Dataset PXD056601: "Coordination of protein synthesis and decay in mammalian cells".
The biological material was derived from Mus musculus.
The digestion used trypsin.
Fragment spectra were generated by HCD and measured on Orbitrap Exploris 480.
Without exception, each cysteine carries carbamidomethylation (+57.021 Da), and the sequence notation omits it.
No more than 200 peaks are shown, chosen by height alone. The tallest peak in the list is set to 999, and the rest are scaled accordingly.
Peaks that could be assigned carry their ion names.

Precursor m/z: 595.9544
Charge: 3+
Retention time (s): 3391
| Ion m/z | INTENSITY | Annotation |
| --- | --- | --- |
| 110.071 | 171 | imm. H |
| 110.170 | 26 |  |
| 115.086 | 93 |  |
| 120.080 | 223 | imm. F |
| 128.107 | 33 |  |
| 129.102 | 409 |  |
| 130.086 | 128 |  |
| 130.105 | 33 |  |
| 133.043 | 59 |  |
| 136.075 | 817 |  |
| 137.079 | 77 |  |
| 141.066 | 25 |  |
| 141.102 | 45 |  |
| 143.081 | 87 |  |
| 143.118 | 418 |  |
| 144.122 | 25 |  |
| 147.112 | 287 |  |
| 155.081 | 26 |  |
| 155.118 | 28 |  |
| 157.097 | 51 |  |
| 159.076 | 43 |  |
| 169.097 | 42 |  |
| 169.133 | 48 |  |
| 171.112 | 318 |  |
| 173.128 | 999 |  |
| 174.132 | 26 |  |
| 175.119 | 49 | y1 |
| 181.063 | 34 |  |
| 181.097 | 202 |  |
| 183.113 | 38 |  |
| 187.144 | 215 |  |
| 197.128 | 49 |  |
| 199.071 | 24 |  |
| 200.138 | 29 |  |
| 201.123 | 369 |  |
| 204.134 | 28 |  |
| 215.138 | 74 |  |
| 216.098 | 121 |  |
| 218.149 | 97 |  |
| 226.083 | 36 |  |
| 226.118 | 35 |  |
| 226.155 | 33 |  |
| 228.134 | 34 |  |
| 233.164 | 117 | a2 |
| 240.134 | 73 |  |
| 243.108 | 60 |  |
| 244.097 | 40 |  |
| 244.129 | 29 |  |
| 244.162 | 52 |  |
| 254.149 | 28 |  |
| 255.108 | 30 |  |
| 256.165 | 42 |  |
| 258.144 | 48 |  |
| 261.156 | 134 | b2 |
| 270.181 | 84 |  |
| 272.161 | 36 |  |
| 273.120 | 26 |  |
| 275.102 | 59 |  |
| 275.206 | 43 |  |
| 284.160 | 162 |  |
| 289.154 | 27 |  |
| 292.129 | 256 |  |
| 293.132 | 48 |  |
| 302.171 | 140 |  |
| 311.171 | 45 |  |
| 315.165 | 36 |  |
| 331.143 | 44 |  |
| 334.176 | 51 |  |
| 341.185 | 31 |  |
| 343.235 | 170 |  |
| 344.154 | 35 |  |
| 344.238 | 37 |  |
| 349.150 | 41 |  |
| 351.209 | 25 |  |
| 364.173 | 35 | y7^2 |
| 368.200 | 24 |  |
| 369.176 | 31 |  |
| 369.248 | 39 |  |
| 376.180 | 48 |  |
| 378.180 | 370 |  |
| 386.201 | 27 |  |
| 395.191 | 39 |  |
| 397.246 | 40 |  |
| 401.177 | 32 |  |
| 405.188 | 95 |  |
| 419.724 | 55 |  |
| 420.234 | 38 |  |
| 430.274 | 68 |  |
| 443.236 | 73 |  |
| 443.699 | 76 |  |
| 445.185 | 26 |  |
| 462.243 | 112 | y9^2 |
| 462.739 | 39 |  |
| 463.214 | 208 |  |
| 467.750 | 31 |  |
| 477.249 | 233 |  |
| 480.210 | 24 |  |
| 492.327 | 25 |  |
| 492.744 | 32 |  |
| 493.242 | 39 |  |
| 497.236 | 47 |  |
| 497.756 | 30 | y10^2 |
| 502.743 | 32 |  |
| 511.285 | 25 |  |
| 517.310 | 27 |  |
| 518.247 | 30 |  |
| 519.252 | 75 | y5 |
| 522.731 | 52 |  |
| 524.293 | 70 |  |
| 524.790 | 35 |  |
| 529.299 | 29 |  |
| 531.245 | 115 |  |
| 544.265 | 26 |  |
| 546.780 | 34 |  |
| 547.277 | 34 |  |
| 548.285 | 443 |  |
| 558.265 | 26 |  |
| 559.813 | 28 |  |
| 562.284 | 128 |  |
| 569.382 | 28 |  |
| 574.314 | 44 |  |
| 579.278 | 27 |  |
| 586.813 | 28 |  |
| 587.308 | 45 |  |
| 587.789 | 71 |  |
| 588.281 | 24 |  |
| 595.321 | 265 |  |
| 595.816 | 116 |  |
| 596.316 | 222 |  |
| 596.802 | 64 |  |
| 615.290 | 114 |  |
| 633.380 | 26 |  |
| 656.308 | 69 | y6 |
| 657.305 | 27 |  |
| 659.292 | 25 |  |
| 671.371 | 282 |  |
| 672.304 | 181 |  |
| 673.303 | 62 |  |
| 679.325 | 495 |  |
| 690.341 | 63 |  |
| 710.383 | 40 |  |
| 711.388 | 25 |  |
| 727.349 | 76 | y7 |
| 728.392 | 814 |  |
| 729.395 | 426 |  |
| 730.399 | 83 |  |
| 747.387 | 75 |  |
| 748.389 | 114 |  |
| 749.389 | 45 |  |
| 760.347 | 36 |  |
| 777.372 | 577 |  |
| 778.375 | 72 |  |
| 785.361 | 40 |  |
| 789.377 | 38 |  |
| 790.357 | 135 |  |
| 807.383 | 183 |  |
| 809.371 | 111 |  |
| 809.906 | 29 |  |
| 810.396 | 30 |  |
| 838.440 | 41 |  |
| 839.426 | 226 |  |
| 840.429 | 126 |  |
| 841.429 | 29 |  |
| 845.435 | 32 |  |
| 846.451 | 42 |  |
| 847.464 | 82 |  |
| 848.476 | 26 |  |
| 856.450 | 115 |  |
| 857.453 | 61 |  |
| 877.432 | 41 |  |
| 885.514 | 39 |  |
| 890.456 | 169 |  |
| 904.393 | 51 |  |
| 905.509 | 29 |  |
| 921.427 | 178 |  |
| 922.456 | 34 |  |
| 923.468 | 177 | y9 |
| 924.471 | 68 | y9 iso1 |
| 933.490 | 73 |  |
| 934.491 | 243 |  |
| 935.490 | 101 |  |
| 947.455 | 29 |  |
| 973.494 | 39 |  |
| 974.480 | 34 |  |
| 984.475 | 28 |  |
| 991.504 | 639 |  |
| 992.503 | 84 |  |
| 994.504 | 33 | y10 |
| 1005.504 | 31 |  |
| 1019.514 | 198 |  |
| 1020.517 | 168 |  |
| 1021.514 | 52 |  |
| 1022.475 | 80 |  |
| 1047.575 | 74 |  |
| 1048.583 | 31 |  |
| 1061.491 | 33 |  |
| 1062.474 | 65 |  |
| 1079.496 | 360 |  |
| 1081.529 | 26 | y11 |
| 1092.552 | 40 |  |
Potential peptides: {"FLNENSSAPVAHGESAR": "probable, 90%"}
PTMs: none; Elemental formula: C75H116N24O27; Theoretical neutral mass: 1784.8442 Da; Matched intensity: 7%; Backbone bonds with an ion: 8 of 16; Order not shown by the fragments: F1-L2, N3-S6, P9-V10, G13-A16
Another precursor seems to contribute: TVTISQVSDNK, charge 2, m/z 596.31; its peaks: 147.112 = y1, 201.123 = b2, 302.171 = b3, 376.180 = y3, 463.214 = y4, 562.284 = y5, 690.341 = y6, 777.372 = y7, 890.456 = y8, 991.504 = y9